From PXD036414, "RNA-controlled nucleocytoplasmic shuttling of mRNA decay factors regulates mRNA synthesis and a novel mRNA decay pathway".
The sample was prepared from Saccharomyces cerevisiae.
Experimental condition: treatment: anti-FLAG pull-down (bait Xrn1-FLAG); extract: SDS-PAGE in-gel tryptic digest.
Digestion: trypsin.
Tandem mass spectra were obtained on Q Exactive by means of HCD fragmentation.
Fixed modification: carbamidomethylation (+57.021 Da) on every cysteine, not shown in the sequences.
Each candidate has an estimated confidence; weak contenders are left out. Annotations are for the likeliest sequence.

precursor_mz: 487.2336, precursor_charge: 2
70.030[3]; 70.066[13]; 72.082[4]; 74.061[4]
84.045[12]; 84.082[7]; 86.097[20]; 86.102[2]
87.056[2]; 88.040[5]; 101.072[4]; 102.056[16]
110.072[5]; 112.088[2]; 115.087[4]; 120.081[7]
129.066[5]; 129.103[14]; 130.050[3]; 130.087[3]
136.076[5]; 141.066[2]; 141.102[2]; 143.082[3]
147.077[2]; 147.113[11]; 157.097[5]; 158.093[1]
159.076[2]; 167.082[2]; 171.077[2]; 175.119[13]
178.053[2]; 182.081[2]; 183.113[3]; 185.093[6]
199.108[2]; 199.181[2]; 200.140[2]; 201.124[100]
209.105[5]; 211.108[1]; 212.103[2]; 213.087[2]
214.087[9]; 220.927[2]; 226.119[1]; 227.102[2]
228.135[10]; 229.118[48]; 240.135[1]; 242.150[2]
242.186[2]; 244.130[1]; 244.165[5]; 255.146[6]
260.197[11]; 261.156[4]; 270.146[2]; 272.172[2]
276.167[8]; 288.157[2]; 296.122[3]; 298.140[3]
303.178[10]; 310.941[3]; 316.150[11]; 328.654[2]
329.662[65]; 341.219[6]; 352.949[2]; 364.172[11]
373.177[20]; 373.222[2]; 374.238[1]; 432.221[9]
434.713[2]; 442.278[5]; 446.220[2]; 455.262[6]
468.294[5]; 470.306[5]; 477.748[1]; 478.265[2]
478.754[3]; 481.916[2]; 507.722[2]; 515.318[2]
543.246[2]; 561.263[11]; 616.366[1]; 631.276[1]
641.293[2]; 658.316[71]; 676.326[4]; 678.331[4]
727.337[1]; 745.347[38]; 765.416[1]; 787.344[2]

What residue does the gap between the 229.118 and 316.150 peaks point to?
The gap amounts to 87.032; the matching residue is serine (S) at residue mass 87.032.

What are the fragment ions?
70.07 [imm(P)]; 84.05 [imm(E-H2O)]; 86.10 [imm(L/I)]; 88.04 [a1]; 101.07 [imm(Q)]; 102.06 [imm(E)]; 112.09 [imm(R-NH3)]; 157.10 [internal-SP-CO]; 158.09 [y1-NH3]; 167.08 [internal-SP-H2O]; 175.12 [y1]; 185.09 [internal-SP]; 199.11 [internal-PE-CO]; 201.12 [a2]; 211.11 [b2-H2O]; 227.10 [internal-PE]; 229.12 [b2]; 288.16 [a3]; 298.14 [b3-H2O]; 303.18 [y2]; 316.15 [b3]; 329.66 [y5 2+]; 364.17 [y6-H2O 2+]; 373.18 [y6 2+]; 432.22 [y3]; 561.26 [y4]; 641.29 [y5-NH3]; 658.32 [y5]; 727.34 [y6-H2O]; 745.35 [y6]

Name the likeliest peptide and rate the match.
- DLSPEEQR, 99%

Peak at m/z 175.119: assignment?
It is y1 at m/z 175.119: the last residue (R), charge 1+.